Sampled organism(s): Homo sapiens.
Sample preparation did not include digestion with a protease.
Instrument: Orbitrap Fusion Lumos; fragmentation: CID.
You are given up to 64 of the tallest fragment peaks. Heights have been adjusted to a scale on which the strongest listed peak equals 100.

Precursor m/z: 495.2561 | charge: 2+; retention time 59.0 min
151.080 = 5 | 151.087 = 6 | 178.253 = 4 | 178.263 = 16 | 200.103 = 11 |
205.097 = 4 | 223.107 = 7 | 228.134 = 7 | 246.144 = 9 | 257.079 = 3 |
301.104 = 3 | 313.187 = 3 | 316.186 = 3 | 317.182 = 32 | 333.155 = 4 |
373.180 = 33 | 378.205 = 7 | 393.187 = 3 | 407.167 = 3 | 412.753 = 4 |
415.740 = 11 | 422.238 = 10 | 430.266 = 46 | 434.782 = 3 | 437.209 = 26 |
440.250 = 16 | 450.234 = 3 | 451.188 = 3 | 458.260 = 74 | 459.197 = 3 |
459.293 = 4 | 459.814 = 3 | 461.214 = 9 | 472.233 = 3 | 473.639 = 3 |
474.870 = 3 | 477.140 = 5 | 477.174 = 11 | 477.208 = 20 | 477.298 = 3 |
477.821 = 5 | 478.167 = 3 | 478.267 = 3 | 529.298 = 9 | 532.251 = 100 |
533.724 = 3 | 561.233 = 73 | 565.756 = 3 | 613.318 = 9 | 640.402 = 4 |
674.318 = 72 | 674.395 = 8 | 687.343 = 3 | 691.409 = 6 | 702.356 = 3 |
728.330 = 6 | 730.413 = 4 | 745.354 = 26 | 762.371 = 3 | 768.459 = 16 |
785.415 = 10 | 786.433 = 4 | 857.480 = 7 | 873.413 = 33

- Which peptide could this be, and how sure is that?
  STVGLAQQW
Est. probability: 0.99

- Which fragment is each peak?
  y1: 205.097
int(LAQ): 313.187
y2: 333.155
b5-H2O: 440.250
b5: 458.260
y3: 461.214
b6: 529.298
y4: 532.251
y6: 702.356
b8: 785.415
Likely interfering peptide: AM[Oxidation]NDILAQV [z=2] - y2 246.144, y3 317.182, y4 430.266, b5 561.233, b6 674.318, b7 745.354, b8 873.413